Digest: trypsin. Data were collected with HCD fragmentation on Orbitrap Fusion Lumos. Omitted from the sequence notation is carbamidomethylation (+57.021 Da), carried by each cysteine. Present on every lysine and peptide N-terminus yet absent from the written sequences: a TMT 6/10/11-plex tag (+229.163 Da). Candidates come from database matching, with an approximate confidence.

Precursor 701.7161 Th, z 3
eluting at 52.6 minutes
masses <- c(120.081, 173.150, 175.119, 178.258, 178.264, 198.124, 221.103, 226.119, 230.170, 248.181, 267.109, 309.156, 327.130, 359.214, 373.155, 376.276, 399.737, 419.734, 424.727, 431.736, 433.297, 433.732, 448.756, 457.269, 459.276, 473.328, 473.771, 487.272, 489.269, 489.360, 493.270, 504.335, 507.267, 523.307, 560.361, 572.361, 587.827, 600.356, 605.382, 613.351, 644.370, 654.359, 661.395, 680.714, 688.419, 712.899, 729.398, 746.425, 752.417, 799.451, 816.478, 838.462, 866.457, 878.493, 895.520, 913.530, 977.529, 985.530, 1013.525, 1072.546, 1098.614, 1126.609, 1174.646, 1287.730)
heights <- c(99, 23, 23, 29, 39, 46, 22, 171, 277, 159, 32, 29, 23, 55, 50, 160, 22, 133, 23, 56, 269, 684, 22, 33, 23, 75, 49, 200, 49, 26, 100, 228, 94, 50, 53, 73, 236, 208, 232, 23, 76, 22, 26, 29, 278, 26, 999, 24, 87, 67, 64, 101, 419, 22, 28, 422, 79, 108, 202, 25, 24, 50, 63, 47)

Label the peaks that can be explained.
120.081 F immonium; 198.124 PQ-28 internal; 226.119 PQ internal; 230.170 whole tag; 267.109 EH internal; 359.214 b1; 373.155 PQM(ox) internal; 376.276 y1; 424.727 b5-18^2; 431.736 y6-18^2; 433.297 y2; 433.732 b5^2; 457.269 y7-64^2; 459.276 a2; 487.272 b2; 489.269 y7^2; 504.335 y3; 507.267 b6^2; 572.361 a3; 600.356 b3; 605.382 y4; 688.419 y5-64; 729.398 b4; 752.417 y5; 816.478 y6-64; 838.462 a5; 866.457 b5; 913.530 y7-64; 977.529 y7; 985.530 a6; 1013.525 b6; 1098.614 a7; 1126.609 b7

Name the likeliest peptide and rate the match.
  EQIEHFIPQM(ox)TAGK (confidence 99%)

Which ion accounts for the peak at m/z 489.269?
Ion y7^2 is the peak at m/z 489.269: the last 7 residues (PQMTAGK), charge 2+.